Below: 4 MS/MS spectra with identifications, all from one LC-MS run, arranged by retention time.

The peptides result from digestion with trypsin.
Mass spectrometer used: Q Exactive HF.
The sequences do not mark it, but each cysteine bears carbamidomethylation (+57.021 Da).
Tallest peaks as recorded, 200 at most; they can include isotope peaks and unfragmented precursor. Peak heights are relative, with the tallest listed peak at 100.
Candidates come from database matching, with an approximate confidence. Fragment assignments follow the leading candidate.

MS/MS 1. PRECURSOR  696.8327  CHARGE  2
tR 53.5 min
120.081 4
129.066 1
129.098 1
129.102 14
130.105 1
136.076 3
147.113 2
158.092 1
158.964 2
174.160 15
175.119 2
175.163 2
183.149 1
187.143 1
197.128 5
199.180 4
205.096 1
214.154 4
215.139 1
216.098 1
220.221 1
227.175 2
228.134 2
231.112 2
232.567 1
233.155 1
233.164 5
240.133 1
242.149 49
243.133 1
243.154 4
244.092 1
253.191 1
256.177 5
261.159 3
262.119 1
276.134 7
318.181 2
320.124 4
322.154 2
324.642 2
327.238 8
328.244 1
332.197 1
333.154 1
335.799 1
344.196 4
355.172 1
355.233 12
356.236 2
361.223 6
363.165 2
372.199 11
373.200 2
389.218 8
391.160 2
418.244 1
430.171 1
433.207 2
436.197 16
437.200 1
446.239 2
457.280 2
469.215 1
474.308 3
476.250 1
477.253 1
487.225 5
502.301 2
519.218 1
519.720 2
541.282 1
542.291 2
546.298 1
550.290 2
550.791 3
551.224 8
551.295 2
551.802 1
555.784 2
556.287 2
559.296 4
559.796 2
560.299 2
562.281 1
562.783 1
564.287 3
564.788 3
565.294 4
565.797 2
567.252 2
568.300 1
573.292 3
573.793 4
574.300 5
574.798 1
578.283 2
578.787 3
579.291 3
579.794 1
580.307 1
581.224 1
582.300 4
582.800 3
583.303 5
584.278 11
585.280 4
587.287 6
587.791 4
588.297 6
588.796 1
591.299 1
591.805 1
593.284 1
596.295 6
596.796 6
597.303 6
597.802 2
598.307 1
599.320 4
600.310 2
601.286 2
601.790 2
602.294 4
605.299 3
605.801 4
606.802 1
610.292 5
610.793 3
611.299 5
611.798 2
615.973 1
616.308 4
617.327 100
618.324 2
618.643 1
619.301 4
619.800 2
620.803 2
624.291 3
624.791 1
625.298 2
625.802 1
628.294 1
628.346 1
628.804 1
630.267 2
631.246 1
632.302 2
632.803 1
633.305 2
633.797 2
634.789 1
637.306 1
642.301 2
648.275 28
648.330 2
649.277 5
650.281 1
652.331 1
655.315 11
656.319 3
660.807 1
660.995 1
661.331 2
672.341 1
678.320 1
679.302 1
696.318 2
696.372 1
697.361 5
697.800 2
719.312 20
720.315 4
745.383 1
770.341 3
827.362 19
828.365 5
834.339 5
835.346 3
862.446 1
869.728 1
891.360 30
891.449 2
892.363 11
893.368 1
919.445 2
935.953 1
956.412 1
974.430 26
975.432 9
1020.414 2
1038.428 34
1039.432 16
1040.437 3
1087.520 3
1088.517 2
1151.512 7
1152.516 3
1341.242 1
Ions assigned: y1 at 175.119, y2 at 322.154, y3 at 436.197, y4 at 551.224, y5 at 648.275, y6 at 719.312, y7 at 834.339, y8 at 891.360, y9 at 1038.428, y9^2+ at 519.720, y10 at 1151.512, b2 at 129.066, b3 at 242.149, b4 at 355.233, b5 at 502.301, b8 at 745.383, y1-NH3 at 158.092, y3-CH4SO at 372.199, y4-CH4SO at 487.225, y5-CH4SO at 584.278, y5-NH3 at 631.246, y6-CH4SO at 655.315, y7-CH4SO at 770.341, y8-CH4SO at 827.362, y9-CH4SO at 974.430, y9-H2O at 1020.414, y10-CH4SO at 1087.520, y10-H2O^2+ at 567.252, y11-NH3^2+ at 624.291, a3 at 214.154, a4 at 327.238, a5 at 474.308, int GDA at 244.092, int IFG at 318.181, int FGD at 320.124, int FGDA at 391.160, int IFGD at 433.207, immonium F at 120.081, b3 isotope at 243.154, a4 isotope at 328.244, b4 isotope at 356.236, y3-CH4SO isotope at 373.200, y3 isotope at 437.200, y5-CH4SO isotope at 585.280, y11-NH3^2+ isotope at 624.791, y5 isotope at 649.277, y5 2nd isotope at 650.281, y6-CH4SO isotope at 656.319, y6 isotope at 720.315, y8-CH4SO isotope at 828.365, y7 isotope at 835.346, y8 isotope at 892.363, y8 2nd isotope at 893.368, y9-CH4SO isotope at 975.432, y9 isotope at 1039.432, y9 2nd isotope at 1040.437, y10-CH4SO isotope at 1088.517, y10 isotope at 1152.516
First choice: GAIIFGDAPN[Deamidated]NM[Oxidation]R - almost certain, 98%
Intensity explained: 50%

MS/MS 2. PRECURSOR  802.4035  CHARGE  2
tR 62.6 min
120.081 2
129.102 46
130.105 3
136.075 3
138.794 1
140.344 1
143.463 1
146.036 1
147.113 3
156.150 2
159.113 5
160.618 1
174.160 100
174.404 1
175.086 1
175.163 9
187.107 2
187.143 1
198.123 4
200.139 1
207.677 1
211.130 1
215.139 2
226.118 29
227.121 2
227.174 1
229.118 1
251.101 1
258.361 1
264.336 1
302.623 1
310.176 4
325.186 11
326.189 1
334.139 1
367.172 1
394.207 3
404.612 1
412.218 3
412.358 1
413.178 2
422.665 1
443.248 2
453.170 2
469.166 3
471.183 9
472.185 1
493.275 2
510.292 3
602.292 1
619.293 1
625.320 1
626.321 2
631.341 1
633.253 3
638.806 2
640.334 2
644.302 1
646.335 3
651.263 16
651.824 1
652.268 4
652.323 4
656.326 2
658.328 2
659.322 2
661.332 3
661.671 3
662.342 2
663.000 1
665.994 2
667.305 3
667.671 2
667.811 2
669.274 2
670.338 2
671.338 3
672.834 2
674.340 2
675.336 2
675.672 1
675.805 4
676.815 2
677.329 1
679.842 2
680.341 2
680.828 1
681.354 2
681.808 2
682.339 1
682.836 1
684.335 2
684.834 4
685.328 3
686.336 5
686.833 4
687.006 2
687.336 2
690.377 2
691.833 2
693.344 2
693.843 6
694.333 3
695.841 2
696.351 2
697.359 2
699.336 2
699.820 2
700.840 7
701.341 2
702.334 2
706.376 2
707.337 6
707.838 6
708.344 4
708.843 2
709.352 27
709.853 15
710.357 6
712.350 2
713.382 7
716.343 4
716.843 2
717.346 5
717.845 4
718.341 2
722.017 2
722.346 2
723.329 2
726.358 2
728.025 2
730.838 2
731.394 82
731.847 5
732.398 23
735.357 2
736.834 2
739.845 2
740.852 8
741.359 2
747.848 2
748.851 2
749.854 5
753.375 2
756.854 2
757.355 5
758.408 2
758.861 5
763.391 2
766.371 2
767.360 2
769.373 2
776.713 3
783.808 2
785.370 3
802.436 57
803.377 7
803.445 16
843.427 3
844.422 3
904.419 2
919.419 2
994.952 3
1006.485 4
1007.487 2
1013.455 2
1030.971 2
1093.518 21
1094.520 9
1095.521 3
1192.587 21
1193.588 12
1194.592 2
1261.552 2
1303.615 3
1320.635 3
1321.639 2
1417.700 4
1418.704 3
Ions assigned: y1 at 147.113, y2 at 310.176, y4 at 510.292, y5 at 625.320, y6 at 696.351, y7 at 843.427, y8 at 1006.485, y9 at 1093.518, y10 at 1192.587, y11 at 1320.635, y12 at 1417.700, y12^2+ at 709.352, b2 at 187.107, b4 at 412.218, y1-H2O at 129.102, y11-NH3 at 1303.615, y11-H2O^2+ at 651.824, y12-NH3^2+ at 700.840, b4-H2O at 394.207, b5-H2O at 493.275, a2 at 159.113, immonium F at 120.081, immonium Y at 136.075, y1-H2O isotope at 130.105, y12-NH3^2+ isotope at 701.341, y12^2+ isotope at 709.853, y12^2+ 2nd isotope at 710.357, y8 isotope at 1007.487, y9 isotope at 1094.520, y9 2nd isotope at 1095.521, y10 isotope at 1193.588, y10 2nd isotope at 1194.592, y11 isotope at 1321.639, y12 isotope at 1418.704
First choice: SVPQVSYFADSLYK - almost certain, 99%
Intensity explained: 26%

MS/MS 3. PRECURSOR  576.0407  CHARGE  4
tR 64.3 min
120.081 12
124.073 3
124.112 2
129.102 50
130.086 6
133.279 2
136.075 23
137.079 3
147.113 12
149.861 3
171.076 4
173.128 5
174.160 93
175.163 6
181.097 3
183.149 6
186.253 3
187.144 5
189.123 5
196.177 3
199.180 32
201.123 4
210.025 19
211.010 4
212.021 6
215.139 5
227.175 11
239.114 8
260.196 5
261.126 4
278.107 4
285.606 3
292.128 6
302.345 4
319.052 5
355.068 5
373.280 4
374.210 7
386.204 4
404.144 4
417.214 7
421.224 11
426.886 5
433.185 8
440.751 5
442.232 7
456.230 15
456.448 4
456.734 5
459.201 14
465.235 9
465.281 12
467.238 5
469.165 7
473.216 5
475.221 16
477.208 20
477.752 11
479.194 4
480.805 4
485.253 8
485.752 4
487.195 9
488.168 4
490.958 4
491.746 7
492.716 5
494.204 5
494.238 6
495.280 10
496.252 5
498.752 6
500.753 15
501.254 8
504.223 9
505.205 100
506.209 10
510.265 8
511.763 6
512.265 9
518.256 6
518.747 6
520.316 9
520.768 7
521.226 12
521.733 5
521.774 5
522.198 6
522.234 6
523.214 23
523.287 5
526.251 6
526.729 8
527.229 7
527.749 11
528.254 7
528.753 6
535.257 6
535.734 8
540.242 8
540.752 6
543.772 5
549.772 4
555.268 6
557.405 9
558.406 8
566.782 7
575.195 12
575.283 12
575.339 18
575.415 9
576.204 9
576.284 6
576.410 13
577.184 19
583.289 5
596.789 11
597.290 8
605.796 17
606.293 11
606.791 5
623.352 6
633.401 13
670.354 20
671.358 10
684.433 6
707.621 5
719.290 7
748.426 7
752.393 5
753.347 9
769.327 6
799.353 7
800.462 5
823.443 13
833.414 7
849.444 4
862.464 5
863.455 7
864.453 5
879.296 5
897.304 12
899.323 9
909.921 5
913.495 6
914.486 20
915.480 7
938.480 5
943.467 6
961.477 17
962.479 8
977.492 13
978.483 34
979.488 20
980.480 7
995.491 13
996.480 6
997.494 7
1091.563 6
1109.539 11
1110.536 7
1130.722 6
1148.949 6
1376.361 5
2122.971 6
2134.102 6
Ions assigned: y1 at 147.113, y2 at 260.196, y3 at 373.280, y3^2+ at 187.144, y4 at 520.316, y5 at 633.401, y6 at 748.426, y7 at 863.455, y8 at 978.483, y9 at 1091.563, y17^4+ at 494.238, b2 at 227.175, b4 at 465.281, b7 at 823.443, b8 at 938.480, b9 at 995.491, b10 at 1109.539, b10^2+ at 555.268, b11^2+ at 605.796, y1-H2O at 129.102, y1-NH3 at 130.086, y8-CH4SO at 914.486, y16-H2O^2+ at 909.921, b9-H2O at 977.492, b11-H2O^2+ at 596.789, a2 at 199.180, int IM[Oxidation]L at 374.210, int GNTL at 386.204, immonium F at 120.081, b11-H2O^2+ isotope at 597.290, b11^2+ isotope at 606.293, b11^2+ 2nd isotope at 606.791, y7 isotope at 864.453, y8 isotope at 979.488, b10 isotope at 1110.536
First choice: IITHPNFN[Deamidated]GNTLDN[Deamidated]DIM[Oxidation]LIK - highly likely, 95%
Intensity explained: 26%

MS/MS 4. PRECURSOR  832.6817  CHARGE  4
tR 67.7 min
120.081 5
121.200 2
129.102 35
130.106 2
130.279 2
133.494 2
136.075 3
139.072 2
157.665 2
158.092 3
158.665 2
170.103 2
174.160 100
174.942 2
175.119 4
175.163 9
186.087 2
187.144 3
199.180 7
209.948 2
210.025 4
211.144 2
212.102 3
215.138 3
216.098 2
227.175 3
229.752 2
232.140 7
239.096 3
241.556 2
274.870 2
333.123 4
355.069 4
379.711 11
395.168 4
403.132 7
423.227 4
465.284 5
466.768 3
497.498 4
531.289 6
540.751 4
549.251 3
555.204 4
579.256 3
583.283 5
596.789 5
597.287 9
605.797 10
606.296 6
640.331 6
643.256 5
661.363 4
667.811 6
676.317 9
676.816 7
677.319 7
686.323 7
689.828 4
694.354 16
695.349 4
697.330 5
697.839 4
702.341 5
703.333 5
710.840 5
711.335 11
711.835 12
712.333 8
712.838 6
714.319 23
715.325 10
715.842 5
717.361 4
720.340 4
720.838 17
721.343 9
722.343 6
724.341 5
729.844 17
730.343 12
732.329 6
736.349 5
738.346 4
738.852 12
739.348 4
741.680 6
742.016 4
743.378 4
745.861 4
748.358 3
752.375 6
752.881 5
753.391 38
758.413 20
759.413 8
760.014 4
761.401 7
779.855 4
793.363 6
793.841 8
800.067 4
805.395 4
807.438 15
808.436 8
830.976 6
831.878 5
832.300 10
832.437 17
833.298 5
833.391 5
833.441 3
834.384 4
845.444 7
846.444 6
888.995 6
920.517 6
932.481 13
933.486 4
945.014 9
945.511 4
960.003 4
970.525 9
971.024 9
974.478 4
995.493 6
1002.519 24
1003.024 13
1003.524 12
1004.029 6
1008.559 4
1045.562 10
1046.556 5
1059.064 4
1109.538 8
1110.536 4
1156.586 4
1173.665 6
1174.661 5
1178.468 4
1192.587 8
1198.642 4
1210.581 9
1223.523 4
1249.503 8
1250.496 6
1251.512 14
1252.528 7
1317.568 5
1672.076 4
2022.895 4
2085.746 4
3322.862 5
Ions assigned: y1 at 175.119, y6 at 661.363, y7 at 758.413, y7^2+ at 379.711, y8 at 845.444, y8^2+ at 423.227, y9 at 932.481, y10 at 1045.562, y11 at 1173.665, y17^2+ at 945.014, y18^2+ at 1002.519, y19^2+ at 1059.064, b2 at 227.175, b4 at 465.284, b9 at 995.493, b10 at 1109.538, b11 at 1210.581, b11^2+ at 605.797, y1-NH3 at 158.092, y18-CH4SO^2+ at 970.525, b11-H2O at 1192.587, b11-H2O^2+ at 596.789, b11-NH3^2+ at 597.287, b13-H2O^2+ at 710.840, b13-NH3^2+ at 711.335, a2 at 199.180, precursor^4+ at 832.437, immonium F at 120.081, b11^2+ isotope at 606.296, b13-NH3^2+ isotope at 711.835, b13-NH3^2+ 2nd isotope at 712.333, b13-NH3^2+ 3rd isotope at 712.838, y7 isotope at 759.413, y8 isotope at 846.444, y9 isotope at 933.486, y17^2+ isotope at 945.511, y18-CH4SO^2+ isotope at 971.024, y18^2+ isotope at 1003.024, y18^2+ 2nd isotope at 1003.524, y18^2+ 3rd isotope at 1004.029, b10 isotope at 1110.536, y11 isotope at 1174.661
First choice: IITHPN[Deamidated]FNGNTLDNDIM[Oxidation]LIKLSSPATLNSR via the M+1 peak - highly likely, 85%
Intensity explained: 31%